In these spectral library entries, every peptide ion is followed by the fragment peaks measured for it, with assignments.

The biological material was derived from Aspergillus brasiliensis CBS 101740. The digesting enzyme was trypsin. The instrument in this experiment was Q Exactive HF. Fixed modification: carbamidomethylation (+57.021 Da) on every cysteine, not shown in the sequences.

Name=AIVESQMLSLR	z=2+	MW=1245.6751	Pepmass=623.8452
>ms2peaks
86.097 [100.0] (Imm-L/I)
96.108 [17.8]
101.071 [18.6] (Imm-Q)
102.055 [17.7] (Imm-E)
110.071 [13.8]
117.899 [12.9]
120.080 [33.9]
121.639 [16.8]
129.102 [61.2]
136.075 [29.9]
136.736 [13.3]
147.113 [22.0]
157.132 [70.7] (a2)
159.091 [17.0]
175.118 [31.2] (y1)
185.128 [50.3] (b2)
201.123 [30.1] (internal-LS)
229.118 [15.3] (internal-VE)
237.079 [13.3]
302.572 [44.1]
322.991 [12.7]
375.233 [17.7] (y3)
384.456 [17.7]
817.451 [40.3]
834.442 [34.7] (y7)
835.469 [18.7]
963.482 [53.0] (y8)
1062.542 [31.3] (y9)
//
Probability correct: 99%

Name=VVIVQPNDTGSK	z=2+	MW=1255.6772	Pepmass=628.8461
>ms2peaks
94.047 [2.0]
98.252 [2.0]
101.071 [9.3] (Imm-Q)
107.741 [3.3]
117.102 [3.0]
120.081 [5.0]
129.102 [6.9] (y1-H2O)
147.112 [2.8] (y1)
158.868 [2.1]
171.149 [53.7] (a2)
171.940 [2.0]
175.118 [6.4]
185.164 [24.3] (internal-VI-CO)
199.143 [82.6] (b2)
211.107 [2.2]
213.160 [16.1] (internal-VI)
228.134 [9.9] (internal-VQ)
234.143 [2.6] (y2)
267.206 [6.6]
291.166 [4.4] (y3)
312.227 [33.5] (b3)
323.132 [2.5]
327.130 [3.9] (internal-PND)
327.203 [5.2]
341.217 [6.0] (internal-IVQ)
345.223 [6.1]
392.211 [14.0] (y4)
411.294 [6.4] (b4)
414.694 [11.1] (y8-H2O++)
430.238 [5.0]
437.180 [2.7]
440.287 [3.9] (internal-VIVQ)
447.154 [3.1]
507.239 [5.5] (y5)
510.886 [2.2]
518.958 [2.1]
525.599 [2.5]
599.323 [4.8]
621.283 [5.2] (y6)
700.317 [8.1] (y7-H2O)
718.335 [100.0] (y7)
808.398 [2.2]
828.382 [13.3] (y8-H2O)
829.367 [36.7] (y8-NH3)
830.358 [10.5]
835.779 [2.0]
846.391 [8.7] (y8)
893.281 [2.5]
945.460 [21.4] (y9)
1041.503 [3.5]
1058.546 [16.9] (y10)
1070.982 [2.2]
//
Probability correct: 99%